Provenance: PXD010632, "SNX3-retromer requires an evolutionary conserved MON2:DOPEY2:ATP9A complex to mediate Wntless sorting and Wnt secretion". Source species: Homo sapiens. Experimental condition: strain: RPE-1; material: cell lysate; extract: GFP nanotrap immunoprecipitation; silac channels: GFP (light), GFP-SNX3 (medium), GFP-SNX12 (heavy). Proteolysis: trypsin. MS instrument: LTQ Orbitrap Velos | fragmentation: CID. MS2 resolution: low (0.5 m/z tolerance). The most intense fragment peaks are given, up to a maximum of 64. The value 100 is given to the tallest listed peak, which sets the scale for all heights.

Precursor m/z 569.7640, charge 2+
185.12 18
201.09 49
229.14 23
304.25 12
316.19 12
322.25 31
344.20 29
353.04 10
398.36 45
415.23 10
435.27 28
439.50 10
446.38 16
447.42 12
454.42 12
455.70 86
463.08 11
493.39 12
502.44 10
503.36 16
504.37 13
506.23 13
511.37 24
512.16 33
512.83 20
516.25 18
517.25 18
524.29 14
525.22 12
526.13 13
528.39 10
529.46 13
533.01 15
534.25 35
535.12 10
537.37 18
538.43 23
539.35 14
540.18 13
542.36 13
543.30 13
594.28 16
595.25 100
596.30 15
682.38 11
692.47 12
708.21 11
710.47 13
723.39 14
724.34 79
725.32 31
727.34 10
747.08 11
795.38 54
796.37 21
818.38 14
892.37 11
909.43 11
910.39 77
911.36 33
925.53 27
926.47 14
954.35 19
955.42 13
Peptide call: DLDAEC[Carbamidomethyl]LHR[Label:13C(6)15N(4)]
Conf.: near certain
Elemental formula: C39[13C]6H73N11[15N]4O17S
Calculated mass: 1137.5112 Da
Precursor error: +1.9 ppm
Share of listed intensity explained: 58%
Source protein: Keratin, type II cytoskeletal 80 (KRT80, Q6KB66)
Protein positions: 191-199
Organism: Homo sapiens
Precursor neutral mass: 1137.513 Da
Residues whose order the peaks leave open: none
Labelled peaks:
y1: 185.12
a2: 201.09
b2: 229.14
a3: 316.19
y2: 322.25
b3: 344.20
y6^2: 398.36
b4: 415.23
y3: 435.27
y7^2: 455.70
y8^2: 512.16
b5-18: 526.13
y4: 595.25
y4 iso1: 596.30
y5: 724.34
y5 iso1: 725.32
y6: 795.38
y6 iso1: 796.37
y7-18: 892.37
y7: 910.39
y7 iso1: 911.36
b8: 954.35
b8 iso1: 955.42